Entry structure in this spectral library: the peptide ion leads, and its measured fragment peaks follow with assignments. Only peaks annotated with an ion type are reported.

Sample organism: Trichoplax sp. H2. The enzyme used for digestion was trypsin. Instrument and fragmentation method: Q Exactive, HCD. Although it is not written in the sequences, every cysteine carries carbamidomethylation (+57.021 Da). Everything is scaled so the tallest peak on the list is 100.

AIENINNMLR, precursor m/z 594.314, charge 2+
84.045 9 Imm-E-H2O
86.097 100 Imm-L/I
102.055 8 Imm-E
157.133 99 a2+
175.119 25 y1+
185.128 38 b2+
244.094 6 internal EN
419.248 5 y3+
533.286 8 y4+
647.322 30 y5+
760.417 7 y6+
874.450 17 y7+
1003.495 27 y8+
Estimated probability: 0.99

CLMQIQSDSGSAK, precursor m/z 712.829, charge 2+
246.126 100 a2+
260.106 11 internal MQ
274.122 78 b2+
305.180 9 y3+
405.161 13 b3+
449.232 10 y5+
533.217 11 b4+
651.291 13 y7+
762.321 10 y8-NH3+
779.346 16 y8+
892.425 29 y9+
1020.483 29 y10+
1151.521 18 y11+
Estimated probability: 0.99